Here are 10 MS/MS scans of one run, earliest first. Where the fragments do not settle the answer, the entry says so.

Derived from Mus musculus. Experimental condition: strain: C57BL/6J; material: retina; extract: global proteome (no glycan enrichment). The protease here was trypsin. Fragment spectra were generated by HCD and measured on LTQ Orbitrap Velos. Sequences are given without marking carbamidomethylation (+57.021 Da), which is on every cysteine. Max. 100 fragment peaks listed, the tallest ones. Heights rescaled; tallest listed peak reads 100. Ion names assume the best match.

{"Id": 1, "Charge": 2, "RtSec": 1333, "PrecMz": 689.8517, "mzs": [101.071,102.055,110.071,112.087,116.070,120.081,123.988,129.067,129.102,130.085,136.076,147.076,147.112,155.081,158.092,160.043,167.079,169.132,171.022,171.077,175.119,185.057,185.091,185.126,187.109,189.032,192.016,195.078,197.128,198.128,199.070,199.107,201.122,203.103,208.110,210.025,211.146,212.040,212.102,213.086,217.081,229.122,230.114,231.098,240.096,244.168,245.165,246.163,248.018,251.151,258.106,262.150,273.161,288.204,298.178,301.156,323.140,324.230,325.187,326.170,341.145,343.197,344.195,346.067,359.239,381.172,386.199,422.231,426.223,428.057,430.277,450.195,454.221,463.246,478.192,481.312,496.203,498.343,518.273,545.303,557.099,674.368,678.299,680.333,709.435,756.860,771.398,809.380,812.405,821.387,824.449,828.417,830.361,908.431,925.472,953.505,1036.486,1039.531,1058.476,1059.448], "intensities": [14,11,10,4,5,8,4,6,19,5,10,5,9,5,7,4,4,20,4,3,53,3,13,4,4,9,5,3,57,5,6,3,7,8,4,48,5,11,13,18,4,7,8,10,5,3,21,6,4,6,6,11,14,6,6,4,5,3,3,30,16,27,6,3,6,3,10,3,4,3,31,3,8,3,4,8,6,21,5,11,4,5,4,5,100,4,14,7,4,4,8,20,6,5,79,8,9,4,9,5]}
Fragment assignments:
  175.12 y1 +R
  359.24 y3 +LA
  430.28 y4 +A
  545.30 y5 +D
  771.40 y7 +PE
  386.20 y7 2+
  828.42 y8 +G
  925.47 y9 +P
  197.13 b2 +(+26.02)-LG
  326.17 b3 +E
  158.09 y1-NH3
  169.13 a2
  298.18 a3
  496.20 PGPED internal
  101.07 immonium Q
  102.06 immonium E
  112.09 immonium R-NH3
Best hit: (+26.02)-LGEQPGPEDALAR [85%] / other [15%]

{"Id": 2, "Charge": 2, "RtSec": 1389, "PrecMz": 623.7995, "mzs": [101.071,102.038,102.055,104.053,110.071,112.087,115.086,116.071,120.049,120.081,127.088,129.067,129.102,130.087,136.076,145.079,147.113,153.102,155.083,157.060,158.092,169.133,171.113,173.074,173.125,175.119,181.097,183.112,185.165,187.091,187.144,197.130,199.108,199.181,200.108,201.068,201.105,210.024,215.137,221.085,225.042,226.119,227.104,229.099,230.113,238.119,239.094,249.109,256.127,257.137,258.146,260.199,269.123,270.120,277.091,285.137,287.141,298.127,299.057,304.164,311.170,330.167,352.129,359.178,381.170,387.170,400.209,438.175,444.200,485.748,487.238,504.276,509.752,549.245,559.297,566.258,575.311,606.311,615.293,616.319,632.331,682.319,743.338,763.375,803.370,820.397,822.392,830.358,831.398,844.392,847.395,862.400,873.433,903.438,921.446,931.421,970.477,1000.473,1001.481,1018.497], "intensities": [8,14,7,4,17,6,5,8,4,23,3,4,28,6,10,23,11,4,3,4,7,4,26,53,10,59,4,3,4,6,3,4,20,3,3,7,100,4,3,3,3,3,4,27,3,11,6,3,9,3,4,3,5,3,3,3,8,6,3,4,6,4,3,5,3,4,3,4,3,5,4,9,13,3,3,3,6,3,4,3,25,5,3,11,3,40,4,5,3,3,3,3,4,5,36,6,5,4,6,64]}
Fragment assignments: none
Best hit: unknown

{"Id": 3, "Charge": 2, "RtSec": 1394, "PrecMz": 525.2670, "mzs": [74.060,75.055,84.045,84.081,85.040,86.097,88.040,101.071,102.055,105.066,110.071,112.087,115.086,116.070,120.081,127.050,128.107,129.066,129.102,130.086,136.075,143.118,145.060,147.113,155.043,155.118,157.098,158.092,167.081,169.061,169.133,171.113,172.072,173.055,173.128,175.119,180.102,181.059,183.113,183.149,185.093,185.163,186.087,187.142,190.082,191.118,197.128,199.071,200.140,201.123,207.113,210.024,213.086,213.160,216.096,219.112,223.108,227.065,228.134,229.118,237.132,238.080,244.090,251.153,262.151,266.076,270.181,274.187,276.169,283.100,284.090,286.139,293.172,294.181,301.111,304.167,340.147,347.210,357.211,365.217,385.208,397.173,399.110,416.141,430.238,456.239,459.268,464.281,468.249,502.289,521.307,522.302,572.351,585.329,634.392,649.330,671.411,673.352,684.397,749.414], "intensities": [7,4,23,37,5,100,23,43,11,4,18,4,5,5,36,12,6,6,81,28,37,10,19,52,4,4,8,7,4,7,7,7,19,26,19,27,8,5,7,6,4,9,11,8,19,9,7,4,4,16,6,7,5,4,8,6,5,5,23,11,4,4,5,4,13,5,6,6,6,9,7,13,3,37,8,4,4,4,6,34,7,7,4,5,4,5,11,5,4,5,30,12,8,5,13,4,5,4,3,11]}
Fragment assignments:
  147.11 y1 +K
  294.18 y2 +F
  365.22 y3 +A
  464.28 y4 +V
  521.31 y5 +G
  634.39 y6 +L
  749.41 y7 +D
  173.06 b2 +N(+0.98)G
  301.11 b3 +Q
  416.14 b4 +D
  129.10 y1-H2O
  130.09 y1-NH3
  276.17 y2-H2O
  430.24 y8-H2O 2+
  155.04 b2-H2O
  283.10 b3-H2O
  284.09 b3-NH3
  399.11 b4-NH3
  88.04 a1
  145.06 a2
  228.13 GVA internal
  270.18 LGV internal
  286.14 DLG internal
  385.21 DLGV internal
  84.05 immonium Q-NH3
  84.08 immonium K-NH3
  86.10 immonium L/I
  101.07 immonium Q
  120.08 immonium F
Best hit: N(+0.98)GQDLGVAFK [85%] / NGQ(+0.98)DLGVAFK [10%]
The doubt is over which residue is modified.

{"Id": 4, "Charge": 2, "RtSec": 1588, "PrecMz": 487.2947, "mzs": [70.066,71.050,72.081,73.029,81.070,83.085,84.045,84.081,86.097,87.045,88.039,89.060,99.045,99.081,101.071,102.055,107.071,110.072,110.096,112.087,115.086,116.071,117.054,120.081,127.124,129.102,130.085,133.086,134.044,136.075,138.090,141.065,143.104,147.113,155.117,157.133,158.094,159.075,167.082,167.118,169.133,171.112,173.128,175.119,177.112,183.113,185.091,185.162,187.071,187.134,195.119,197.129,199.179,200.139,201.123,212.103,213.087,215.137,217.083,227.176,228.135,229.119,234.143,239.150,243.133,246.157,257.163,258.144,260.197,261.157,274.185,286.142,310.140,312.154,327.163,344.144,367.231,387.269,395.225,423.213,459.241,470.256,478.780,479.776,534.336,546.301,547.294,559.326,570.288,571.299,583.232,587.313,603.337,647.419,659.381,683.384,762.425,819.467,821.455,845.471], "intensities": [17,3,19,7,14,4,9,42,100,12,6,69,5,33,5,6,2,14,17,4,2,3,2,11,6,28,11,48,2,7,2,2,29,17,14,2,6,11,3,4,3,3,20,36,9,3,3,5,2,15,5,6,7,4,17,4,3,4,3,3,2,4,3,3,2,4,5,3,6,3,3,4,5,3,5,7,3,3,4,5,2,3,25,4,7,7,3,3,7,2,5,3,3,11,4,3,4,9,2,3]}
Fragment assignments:
  175.12 y1 +R
  274.19 y2 +V
  387.27 y3 +L
  534.34 y4 +F
  647.42 y5 +I
  819.47 y7 +GD
  155.12 b1 +(+26.02)-K
  327.16 b3 +GD
  587.31 b5 +IF
  158.09 y1-NH3
  257.16 y2-NH3
  310.14 b3-NH3
  570.29 b5-NH3
  127.12 a1
  478.78 parent-NH3 2+
  72.08 immonium V
  84.08 immonium K-NH3
  86.10 immonium L/I
  88.04 immonium D
  112.09 immonium R-NH3
  120.08 immonium F
Best hit: (+26.02)-KGDIFLVR [90%]

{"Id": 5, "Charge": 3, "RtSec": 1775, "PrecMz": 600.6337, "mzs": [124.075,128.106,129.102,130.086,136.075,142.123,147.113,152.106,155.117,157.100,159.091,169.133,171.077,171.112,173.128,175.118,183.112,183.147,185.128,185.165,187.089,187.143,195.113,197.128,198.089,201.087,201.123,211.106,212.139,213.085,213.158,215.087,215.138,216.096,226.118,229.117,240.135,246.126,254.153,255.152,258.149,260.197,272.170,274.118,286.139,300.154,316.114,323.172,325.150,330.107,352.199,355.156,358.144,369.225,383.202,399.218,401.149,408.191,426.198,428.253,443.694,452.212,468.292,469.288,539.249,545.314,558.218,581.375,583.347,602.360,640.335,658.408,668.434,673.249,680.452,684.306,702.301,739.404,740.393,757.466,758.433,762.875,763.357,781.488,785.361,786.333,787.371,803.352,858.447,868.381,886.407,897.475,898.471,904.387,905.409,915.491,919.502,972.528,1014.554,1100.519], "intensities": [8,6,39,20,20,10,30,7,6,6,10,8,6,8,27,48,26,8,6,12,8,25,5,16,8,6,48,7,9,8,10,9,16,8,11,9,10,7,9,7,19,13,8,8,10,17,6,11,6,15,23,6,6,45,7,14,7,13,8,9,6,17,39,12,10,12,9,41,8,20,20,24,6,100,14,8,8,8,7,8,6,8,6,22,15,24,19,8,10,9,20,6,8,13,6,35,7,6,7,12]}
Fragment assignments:
  147.11 y1 +K
  915.49 y8
  1014.55 y9 +V
  358.14 b3 +M(+15.99)LD(-18.01)
  558.22 b5 +AE
  673.25 b6 +D
  786.33 b7 +I
  762.88 b14 2+
  129.10 y1-H2O
  130.09 y1-NH3
  258.15 y2-H2O
  187.09 y3-H2O 2+
  739.40 y6-H2O
  740.39 y6-NH3
  897.48 y8-H2O
  898.47 y8-NH3
  197.13 b2-CH4SO
  316.11 AED internal
  468.29 TLRP internal
Best hit: M(+15.99)LD(-18.01)AEDIVGTLRPDEK [25%] / M(+15.99)LDAED(-18.01)IVGTLRPDEK [5%] / other [70%]
The doubt is over which residue is modified.

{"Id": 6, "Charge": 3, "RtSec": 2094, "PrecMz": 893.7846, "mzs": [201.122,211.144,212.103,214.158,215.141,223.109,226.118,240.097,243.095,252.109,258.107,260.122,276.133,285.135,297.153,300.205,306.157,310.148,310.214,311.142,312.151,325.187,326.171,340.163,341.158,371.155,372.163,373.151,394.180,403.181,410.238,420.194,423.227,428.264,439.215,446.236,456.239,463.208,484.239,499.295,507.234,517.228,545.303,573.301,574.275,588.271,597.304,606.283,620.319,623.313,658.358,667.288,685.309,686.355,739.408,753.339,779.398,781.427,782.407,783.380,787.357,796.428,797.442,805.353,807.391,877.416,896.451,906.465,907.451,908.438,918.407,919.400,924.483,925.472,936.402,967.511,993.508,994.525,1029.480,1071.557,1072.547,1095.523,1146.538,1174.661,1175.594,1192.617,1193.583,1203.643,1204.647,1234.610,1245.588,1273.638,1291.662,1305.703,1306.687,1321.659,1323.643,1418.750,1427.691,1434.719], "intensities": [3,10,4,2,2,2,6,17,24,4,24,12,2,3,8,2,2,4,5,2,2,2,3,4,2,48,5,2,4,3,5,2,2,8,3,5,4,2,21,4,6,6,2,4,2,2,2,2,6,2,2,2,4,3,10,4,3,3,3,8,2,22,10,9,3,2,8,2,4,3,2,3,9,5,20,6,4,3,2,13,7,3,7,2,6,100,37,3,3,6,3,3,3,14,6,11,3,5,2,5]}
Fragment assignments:
  428.26 y4
  499.30 y5 +A
  739.41 y7 +PE(+14.02)
  796.43 y8 +G
  924.48 y9 +Q
  1071.56 y10 +F
  1234.61 y11 +Y
  1321.66 y12 +S
  1434.72 y13 +L
  252.11 b2 +HN
  463.21 b5 +PGG
  805.35 b9
  403.18 b9 2+
  936.40 b10 +M
  517.23 b11 2+ +P
  1146.54 b12 +L
  1245.59 b13 +V
  623.31 b13 2+
  779.40 y8-NH3
  906.47 y9-H2O
  907.45 y9-NH3
  787.36 b9-H2O
  394.18 b9-H2O 2+
  1427.69 b15-H2O
  212.10 PGG internal
  226.12 AGP internal
  310.21 PLV internal
  325.19 AGPV internal
Best hit: HNPGGPSSAMPLVLSYFQGPE(+14.02)AGPVR [85%] / other [15%]

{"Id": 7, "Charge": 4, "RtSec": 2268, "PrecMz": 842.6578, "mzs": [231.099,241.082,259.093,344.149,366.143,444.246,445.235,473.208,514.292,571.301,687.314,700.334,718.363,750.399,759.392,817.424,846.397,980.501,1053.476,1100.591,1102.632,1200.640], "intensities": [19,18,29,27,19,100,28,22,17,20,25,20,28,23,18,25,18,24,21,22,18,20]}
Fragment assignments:
  444.25 y4
  817.42 y7 +HHV
  980.50 y8 +Y
  344.15 b3 +VDE
  687.31 b6 +ITE
Best hit: VDEITEEQVLDGDVQELM(+15.99)DLVYHHVPEAK picked at isotope +1 [60%] / other [40%]

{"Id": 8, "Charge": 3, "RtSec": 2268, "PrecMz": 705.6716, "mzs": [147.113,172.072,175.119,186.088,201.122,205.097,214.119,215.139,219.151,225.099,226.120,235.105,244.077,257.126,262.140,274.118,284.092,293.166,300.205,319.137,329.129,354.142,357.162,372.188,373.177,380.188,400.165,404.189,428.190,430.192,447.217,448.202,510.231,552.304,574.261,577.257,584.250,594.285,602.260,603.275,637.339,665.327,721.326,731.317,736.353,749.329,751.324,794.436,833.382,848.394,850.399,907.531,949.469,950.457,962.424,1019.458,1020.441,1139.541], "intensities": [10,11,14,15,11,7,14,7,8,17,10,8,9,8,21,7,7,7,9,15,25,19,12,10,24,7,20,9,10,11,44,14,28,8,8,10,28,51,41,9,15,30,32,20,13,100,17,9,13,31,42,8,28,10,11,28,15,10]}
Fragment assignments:
  147.11 y1 +K
  262.14 y2 +D
  447.22 y4 +GQ
  594.29 y5 +F
  665.33 y6 +A
  736.35 y7 +A
  850.40 y8 +N
  949.47 y9 +V
  602.26 b6
  749.33 b7 +F
  848.39 b8 +V
  962.42 b9 +N
  1019.46 b10 +G
  372.19 y3-H2O
  373.18 y3-NH3
  430.19 y4-NH3
  577.26 y5-NH3
  833.38 y8-NH3
  244.08 b2-H2O
  357.16 b3-H2O
  428.19 b4-H2O
  584.25 b6-H2O
  731.32 b7-H2O
  574.26 a6
  721.33 a7
  172.07 NG internal
  186.09 NA internal
  205.10 GF internal
  214.12 VN internal
  235.11 SF internal
  319.14 NGF internal
  404.19 NAAF internal
Best hit: M(+15.99)NLAS(-18.01)SFVNGFVNAAFGQDK [15%] / M(+15.99)NLASS(-18.01)FVNGFVNAAFGQDK [15%] / other [70%]
The doubt is over which residue is modified.

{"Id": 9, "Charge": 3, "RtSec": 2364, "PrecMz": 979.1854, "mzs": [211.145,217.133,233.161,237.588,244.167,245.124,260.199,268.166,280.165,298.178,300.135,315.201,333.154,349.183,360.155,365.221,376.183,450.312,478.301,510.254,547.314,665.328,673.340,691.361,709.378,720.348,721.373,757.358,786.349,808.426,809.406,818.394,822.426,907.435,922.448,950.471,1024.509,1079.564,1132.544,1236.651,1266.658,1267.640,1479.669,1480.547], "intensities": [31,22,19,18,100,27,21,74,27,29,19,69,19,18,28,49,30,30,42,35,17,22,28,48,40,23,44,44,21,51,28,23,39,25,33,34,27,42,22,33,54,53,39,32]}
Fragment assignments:
  244.17 y2 +PK
  315.20 y3 +A
  808.43 y8
  1079.56 y11 +GTL
  268.17 b3 +(+26.02)-LGA
  365.22 b4 +P
  478.30 b5 +I
  709.38 b8 +SSG
  298.18 y3-NH3
  547.31 b6-H2O
  1266.66 b13-H2O
  376.18 DLF internal
Best hit: (+26.02)-LGAPISSGLSDLFDLTSGVGTLSGSYVAPK [40%] / other [60%]

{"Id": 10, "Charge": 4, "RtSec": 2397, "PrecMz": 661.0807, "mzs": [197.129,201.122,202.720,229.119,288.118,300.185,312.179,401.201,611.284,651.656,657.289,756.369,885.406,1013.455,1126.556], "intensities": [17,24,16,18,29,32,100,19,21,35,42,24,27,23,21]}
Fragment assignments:
  312.18 y2 +HR
  657.29 y5 +SE(+14.02)D
  756.37 y6 +V
  885.41 y7 +E
  1013.46 y8 +Q
  1126.56 y9 +L
  201.12 SL internal
  229.12 DL internal
  288.12 TAD internal
  401.20 ESLA internal
Best hit: TAVDLESLASQLTADLQEVSE(+14.02)DHR [35%] / other [65%]